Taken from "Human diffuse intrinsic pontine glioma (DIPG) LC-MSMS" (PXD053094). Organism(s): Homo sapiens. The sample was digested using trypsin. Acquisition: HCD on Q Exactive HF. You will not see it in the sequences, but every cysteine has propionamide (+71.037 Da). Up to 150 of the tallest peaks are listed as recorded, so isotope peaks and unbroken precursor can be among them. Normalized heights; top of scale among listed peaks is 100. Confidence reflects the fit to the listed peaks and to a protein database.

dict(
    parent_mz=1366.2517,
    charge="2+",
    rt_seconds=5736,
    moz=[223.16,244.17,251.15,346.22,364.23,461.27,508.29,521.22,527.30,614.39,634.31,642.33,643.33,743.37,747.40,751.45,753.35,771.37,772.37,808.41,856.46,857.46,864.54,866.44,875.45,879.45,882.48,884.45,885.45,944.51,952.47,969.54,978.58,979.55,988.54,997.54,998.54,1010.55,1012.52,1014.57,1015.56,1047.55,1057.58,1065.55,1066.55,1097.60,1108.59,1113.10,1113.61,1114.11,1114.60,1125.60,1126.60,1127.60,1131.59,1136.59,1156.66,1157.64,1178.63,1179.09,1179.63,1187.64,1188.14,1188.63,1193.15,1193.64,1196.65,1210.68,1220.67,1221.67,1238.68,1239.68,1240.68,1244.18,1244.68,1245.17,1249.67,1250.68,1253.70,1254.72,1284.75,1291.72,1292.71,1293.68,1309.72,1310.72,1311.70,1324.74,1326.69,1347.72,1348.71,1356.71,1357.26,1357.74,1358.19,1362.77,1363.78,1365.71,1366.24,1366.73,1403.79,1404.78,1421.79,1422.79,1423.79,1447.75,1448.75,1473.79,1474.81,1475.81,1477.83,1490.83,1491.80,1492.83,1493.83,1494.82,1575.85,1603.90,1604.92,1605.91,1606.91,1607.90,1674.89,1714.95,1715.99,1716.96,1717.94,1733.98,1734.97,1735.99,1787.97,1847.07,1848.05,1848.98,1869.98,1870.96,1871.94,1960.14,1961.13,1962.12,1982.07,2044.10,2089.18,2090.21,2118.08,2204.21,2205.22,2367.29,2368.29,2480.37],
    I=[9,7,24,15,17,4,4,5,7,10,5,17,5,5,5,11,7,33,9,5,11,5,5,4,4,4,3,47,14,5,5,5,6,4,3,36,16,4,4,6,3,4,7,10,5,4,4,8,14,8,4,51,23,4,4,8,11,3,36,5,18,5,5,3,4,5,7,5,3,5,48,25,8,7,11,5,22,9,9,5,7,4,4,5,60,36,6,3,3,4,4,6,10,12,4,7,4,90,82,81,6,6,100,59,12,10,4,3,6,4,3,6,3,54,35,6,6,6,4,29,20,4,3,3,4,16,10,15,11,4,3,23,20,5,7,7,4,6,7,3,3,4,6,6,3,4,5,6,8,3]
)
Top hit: no peptide assigned
Precursor neutral mass: 2730.489 Da